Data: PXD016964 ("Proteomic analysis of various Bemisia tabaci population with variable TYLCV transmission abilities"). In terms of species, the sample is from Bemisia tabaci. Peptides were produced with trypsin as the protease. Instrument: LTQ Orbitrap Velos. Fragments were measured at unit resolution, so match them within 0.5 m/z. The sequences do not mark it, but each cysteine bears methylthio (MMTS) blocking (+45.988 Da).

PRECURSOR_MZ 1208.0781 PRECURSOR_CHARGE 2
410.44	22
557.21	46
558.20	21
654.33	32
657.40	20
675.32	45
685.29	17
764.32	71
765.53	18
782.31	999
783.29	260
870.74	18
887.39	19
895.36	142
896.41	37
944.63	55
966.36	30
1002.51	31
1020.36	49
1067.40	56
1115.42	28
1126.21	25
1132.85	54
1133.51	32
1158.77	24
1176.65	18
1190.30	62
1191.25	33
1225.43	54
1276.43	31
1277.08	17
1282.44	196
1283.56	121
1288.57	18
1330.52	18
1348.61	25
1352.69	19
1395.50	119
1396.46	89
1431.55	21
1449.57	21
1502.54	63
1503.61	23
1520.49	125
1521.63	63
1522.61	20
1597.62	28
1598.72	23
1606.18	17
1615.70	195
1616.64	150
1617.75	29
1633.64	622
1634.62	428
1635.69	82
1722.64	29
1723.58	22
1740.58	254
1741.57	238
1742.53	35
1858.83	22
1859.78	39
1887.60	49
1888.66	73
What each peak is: 557.21: y5, 685.29: y7 +GA, 782.31: y8 +P, 895.36: y9 +I, 966.36: y10 +A, 1067.40: y11 +T, 1225.43: y13 +GT, 1282.44: y14 +G, 1395.50: y15 +L, 1740.58: y18 +PCV, 1887.60: y19 +F, 675.32: b6, 1020.36: b9 +PCV, 1133.51: b10 +L, 1190.30: b11 +G, 1348.61: b13 +GT, 1449.57: b14 +T, 1520.49: b15 +A, 1633.64: b16 +I, 1858.83: b19 +PGA, 764.32: y8-H2O, 1722.64: y18-H2O, 1002.51: b9-H2O, 1115.42: b10-H2O, 1330.52: b13-H2O, 1431.55: b14-H2O, 1502.54: b15-H2O, 1615.70: b16-H2O, 558.20: y5 isotope, 783.29: y8 isotope, 896.41: y9 isotope, 1191.25: b11 isotope, 1283.56: y14 isotope, 1396.46: y15 isotope, 1503.61: b15-H2O isotope, 1521.63: b15 isotope, 1616.64: b16-H2O isotope, 1634.62: b16 isotope, 1741.57: y18 isotope
Candidate sequences:
1. VLDSLFPCVLGGTTAIPGAFGCGK (almost certain, 99%)
Molecular formula: C107H171N25O30S4
Calculated monoisotopic mass: 2414.1507 Da
Mass error: -3.7 ppm
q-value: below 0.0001
Order taken from the database: V1-L5, P7-V9, G12-T13, G18-A19, F20-K24